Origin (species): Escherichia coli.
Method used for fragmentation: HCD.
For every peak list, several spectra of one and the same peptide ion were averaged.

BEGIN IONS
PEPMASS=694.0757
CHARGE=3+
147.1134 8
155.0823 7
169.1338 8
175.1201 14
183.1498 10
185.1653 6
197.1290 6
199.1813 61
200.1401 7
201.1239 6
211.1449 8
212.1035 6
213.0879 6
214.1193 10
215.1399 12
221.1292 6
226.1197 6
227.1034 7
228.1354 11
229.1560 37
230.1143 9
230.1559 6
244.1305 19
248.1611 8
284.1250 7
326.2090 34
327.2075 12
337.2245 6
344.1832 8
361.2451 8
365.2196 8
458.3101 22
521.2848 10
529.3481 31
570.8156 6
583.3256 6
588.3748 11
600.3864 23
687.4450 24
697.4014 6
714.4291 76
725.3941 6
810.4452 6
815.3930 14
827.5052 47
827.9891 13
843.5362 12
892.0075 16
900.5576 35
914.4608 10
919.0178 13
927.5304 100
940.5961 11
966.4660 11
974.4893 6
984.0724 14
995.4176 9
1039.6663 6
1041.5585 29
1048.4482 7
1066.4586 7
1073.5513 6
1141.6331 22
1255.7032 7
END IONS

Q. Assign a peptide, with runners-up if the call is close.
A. LLAETERLDVLINAAGILR [secure]

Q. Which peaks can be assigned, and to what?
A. {"y1+": 175.1201, "y4+": 458.3101, "y5+": 529.3481, "y6+": 600.3864, "y7+": 714.4291, "y8+": 827.5052, "y9+": 940.5961, "y10+": 1039.6663, "y16++": 892.0075, "y17++": 927.5304, "y18++": 984.0724, "b9+": 1041.5585, "b9++": 521.2848, "b10++": 570.8156, "y7-NH3+": 697.4014, "y17-NH3++": 919.0178, "a2+": 199.1813, "int. IN-CO": 200.1401, "int. IN": 228.1354}